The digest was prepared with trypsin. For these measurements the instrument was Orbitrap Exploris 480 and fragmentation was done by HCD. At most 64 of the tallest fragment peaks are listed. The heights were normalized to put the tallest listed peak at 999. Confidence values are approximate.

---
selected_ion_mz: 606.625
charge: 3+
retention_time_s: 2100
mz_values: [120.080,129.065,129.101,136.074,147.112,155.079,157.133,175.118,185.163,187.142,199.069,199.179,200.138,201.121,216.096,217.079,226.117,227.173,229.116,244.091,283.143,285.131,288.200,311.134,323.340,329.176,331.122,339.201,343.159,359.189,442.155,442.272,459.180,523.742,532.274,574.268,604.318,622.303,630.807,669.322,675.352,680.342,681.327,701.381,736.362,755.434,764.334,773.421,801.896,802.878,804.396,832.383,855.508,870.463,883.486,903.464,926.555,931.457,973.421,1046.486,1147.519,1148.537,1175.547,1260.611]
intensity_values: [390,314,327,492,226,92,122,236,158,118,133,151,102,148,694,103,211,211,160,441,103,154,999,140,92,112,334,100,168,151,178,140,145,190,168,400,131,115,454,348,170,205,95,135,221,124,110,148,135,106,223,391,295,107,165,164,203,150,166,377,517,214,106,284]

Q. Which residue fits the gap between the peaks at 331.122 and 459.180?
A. Difference 128.058, in line with glutamine (Q) (residue mass 128.059).

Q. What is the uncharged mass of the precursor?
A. 1816.853 Da, calculated as (m/z − 1.00728) × 3.

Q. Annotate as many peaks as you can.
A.
immonium Y: 136.074
y1+: 175.118
b2-NH3+: 199.069
internal DL-CO: 201.121
b2+: 216.096
internal TD: 217.079
internal DL: 229.116
internal DQ: 244.091
y2+: 288.200
b3+: 331.122
internal DQV: 343.159
b4-NH3+: 442.155
b4+: 459.180
y8++: 523.742
y4+: 532.274
y9++: 574.268
y10-NH3++: 622.303
y10++: 630.807
y5+: 669.322
y11++: 680.342
y13++: 801.896
y6+: 832.383
y7+: 931.457
y8+: 1046.486
y9+: 1147.519
y10+: 1260.611

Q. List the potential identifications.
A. {"TNDQVLTDVYHEDLR": "very strong"}